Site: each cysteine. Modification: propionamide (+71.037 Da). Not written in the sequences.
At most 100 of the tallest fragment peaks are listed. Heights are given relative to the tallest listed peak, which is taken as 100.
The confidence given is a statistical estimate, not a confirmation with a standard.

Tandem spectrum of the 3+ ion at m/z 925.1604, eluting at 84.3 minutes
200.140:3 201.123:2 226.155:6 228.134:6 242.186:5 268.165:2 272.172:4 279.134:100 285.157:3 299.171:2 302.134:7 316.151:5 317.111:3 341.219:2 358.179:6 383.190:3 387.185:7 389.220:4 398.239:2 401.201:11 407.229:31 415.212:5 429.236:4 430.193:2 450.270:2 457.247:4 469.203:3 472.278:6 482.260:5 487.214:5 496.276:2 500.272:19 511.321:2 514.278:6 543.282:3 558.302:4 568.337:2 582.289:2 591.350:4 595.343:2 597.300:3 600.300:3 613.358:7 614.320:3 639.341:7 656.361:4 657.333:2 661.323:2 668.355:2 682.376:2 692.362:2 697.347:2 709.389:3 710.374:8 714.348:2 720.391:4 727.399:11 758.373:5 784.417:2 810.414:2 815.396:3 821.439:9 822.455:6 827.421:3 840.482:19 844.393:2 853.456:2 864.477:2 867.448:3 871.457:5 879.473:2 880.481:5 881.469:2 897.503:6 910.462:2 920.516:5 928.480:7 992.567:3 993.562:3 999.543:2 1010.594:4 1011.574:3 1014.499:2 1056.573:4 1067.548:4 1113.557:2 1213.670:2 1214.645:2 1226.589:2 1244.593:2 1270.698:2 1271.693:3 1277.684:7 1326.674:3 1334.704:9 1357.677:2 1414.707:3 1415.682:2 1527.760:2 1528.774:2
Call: AITDVINIGIGGSDLGPLM[Oxidation]VTEALKPY (99%)
Molecular formula: C124H205N29O40S
Error: -0.9 ppm
Explained intensity: 70%
Protein: Glucose-6-phosphate isomerase (GPI, Q3ZBD7)
Location: 148-174
Neutral mass: 2772.459 Da
Peptide ends: one end was not made by the enzyme
Order not fixed by the main ion series: A1-D4, G11-D14, P17-L18, A23-L24, P26-Y27
Assigned peaks:
y2 279.134
y3 407.229
y5 591.350
y6 720.391
y7 821.439
y8 920.516
y9 1067.548
y11 1277.684
y11^2 639.341
y12 1334.704
b4 401.201
b5 500.272
b6 613.358
b7 727.399
b8 840.482
b9 897.503
b10 1010.594
b14 1326.674
y3-H2O 389.220
y12-CH4SO 1270.698
b3-H2O 268.165
b4-H2O 383.190
b5-H2O 482.260
b6-H2O 595.343
b7-H2O 709.389
b7-NH3 710.374
b9-NH3 880.481
b10-H2O 992.567
b10-NH3 993.562
a5 472.278
int. IN-CO 200.140
int. VT 201.123
int. KP 226.155
int. IN 228.134
int. LK 242.186
int. NIG 285.157
int. TEA 302.134
int. TDV 316.151
int. GGSD 317.111
int. INI 341.219
int. PLM[Oxidation] 358.179
int. INIG 398.239
int. ITDV 429.236
int. PLM[Oxidation]V 457.247
y12-CH4SO M+1 1271.693

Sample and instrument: Derived from Bos taurus. Recorded for this sample: strain: German Holstein; material: kidney cortex and medulla; medium: total mixed ration, 15% crude protein. Proteins were cut into peptides with trypsin. The instrument used was Q Exactive HF.